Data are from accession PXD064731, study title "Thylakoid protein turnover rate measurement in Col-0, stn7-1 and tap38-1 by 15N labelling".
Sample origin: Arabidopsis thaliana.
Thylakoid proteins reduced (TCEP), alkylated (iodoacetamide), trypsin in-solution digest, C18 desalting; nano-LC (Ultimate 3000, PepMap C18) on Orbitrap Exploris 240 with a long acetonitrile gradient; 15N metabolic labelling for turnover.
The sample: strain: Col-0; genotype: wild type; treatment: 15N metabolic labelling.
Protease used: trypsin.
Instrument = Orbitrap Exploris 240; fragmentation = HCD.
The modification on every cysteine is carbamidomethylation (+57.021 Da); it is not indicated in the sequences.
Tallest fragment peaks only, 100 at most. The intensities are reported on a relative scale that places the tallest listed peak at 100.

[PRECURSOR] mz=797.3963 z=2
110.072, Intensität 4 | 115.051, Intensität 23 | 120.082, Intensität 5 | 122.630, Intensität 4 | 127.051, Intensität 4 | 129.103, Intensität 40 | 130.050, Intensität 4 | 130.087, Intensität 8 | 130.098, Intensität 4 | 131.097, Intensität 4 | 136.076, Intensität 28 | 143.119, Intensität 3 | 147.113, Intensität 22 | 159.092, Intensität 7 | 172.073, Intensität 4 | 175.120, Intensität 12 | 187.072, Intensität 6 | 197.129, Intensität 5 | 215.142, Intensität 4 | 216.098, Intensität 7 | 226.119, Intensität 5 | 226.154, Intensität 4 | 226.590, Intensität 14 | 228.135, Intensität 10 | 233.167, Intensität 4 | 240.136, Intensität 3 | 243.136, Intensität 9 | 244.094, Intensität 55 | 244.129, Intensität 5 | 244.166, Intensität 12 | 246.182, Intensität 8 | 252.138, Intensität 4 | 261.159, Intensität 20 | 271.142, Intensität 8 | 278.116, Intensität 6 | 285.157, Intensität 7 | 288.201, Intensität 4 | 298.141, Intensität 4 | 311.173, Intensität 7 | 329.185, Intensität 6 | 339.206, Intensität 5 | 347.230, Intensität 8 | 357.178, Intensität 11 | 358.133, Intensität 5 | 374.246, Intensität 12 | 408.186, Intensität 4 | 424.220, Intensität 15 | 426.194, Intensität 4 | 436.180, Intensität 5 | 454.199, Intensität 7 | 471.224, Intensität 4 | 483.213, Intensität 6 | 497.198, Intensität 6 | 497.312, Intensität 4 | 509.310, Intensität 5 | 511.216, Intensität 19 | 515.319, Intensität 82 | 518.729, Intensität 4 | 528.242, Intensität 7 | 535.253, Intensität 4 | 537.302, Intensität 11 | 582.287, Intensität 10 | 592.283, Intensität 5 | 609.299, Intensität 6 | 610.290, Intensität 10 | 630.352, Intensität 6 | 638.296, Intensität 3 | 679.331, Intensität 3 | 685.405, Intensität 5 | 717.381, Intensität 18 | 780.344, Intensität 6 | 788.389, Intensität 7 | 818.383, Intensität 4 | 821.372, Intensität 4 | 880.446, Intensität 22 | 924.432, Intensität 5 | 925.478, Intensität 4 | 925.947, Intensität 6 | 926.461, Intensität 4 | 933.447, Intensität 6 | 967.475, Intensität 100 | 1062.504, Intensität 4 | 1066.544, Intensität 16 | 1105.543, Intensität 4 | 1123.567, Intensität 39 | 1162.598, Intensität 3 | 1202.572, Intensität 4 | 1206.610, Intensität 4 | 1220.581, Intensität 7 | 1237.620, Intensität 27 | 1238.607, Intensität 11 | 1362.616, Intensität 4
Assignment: GGELNGVSYSDPATVK 99%
PTMs: none; Theoretical neutral mass: 1592.7682 Da; Precursor mass error: +6.2 ppm; Intensity explained: 67%; Bond coverage: 13 of 15; From protein: Photosystem II CP47 reaction center protein (psbB, P56777); Organism: Arabidopsis thaliana; Precursor neutral mass: 1592.778 Da; Cleavage: one end was not made by the enzyme; Stretches of unproven order: P12-A13
Matched peaks:
  147.11 y1+
  246.18 y2+
  347.23 y3+
  515.32 y5+
  630.35 y6+
  717.38 y7+
  880.45 y8+
  967.48 y9+
  1066.54 y10+
  1123.57 y11+
  1237.62 y12+
  115.05 b2+
  244.09 b3+
  357.18 b4+
  471.22 b5+
  528.24 b6+
  129.10 y1-H2O+
  130.09 y1-NH3+
  497.31 y5-H2O+
  1220.58 y12-NH3+
  454.20 b5-NH3+
  511.22 b6-NH3+
  609.30 b7-H2O+
  610.29 b7-NH3+
  216.10 a3+
  329.19 a4+
  788.39 parent-H2O++
  172.07 int(NG)
  187.07 int(GE)
  215.14 int(EL-CO)
  226.12 int(GVS-H2O)
  228.14 int(LN)
  243.14 int(EL)
  244.13 int(GVS)
  271.14 int(NGV)
  285.16 int(LNG)
  136.08 imm Y